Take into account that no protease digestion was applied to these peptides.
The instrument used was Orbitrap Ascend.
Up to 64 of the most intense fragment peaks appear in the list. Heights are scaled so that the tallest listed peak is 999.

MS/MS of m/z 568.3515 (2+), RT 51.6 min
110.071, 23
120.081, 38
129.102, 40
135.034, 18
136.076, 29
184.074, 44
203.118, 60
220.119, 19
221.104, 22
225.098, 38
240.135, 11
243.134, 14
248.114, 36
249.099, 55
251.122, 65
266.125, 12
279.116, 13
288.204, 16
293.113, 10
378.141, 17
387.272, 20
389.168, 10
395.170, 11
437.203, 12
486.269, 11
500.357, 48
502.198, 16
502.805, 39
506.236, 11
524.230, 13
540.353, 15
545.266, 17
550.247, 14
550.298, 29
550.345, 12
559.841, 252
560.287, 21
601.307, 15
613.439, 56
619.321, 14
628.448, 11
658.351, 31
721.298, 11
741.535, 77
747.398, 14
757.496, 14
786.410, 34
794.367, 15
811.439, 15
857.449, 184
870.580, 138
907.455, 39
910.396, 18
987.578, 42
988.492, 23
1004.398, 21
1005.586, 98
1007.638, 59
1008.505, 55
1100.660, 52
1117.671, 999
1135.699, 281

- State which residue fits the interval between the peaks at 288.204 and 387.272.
  Taking the difference yields 99.068, in agreement with valine (V), residue mass 99.068.

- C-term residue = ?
  Leucine or isoleucine, written L/I.

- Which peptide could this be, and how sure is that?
  QHEKLIVRI - 99%

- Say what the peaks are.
  - immonium H, 110.071
- b2-18, 248.114
- b2-17, 249.099
- b2, 266.125
- y2, 288.204
- b3-17, 378.141
- y3, 387.272
- b3, 395.170
- y4, 500.357
- b8^2, 502.805
- b4-17, 506.236
- prec-17^2, 559.841
- y5, 613.439
- b5-17, 619.321
- y6, 741.535
- y7, 870.580
- b8-17, 987.578
- y8, 1007.638
- prec, 1135.699

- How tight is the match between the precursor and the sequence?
  Calculated m/z: 568.3509; error: +1.0 ppm.